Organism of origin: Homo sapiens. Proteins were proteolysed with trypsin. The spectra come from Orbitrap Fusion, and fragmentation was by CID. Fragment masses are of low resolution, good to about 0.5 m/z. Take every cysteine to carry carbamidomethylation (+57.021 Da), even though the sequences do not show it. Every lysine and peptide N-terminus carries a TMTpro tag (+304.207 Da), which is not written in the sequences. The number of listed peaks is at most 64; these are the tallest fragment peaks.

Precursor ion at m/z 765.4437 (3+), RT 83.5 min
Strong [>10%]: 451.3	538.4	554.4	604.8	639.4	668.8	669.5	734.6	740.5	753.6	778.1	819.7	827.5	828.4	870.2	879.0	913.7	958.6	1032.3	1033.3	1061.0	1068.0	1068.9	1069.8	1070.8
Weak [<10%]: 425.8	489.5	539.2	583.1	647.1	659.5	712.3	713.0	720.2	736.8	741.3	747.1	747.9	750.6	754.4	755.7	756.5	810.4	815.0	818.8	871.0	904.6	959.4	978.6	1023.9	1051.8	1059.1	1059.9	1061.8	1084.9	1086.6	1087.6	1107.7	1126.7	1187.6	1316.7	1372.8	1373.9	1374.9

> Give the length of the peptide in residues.
It contains 12 residues.

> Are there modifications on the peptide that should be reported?
No, nothing to report.

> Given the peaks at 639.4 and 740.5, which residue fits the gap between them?
gap=101.1; residue=threonine (T); residue mass=101.0

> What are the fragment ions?
425.8 b2^2; 451.3 y1; 538.4 y2; 539.2 y2 13C; 554.4 b4^2; 604.8 b5^2; 639.4 y3; 668.8 b6^2; 734.6 b7^2; 740.5 y4; 778.1 b8^2; 810.4 y5-17; 819.7 b9-18^2; 827.5 y5; 870.2 b10-18^2; 879.0 b10^2; 913.7 b11-18^2; 958.6 y6; 959.4 y6 13C; 978.6 b3; 1086.6 y7; 1087.6 y7 13C; 1107.7 b4; 1187.6 y8; 1316.7 y9

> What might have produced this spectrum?
KLQETQMSTTSK
Probability: 99%

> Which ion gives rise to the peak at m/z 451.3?
The ion at m/z 451.3 is y1, corresponding to the last residue (K), charge 1+.

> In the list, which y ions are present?
y1, y2, y3, y4, y5, y6, y7, y8 and y9.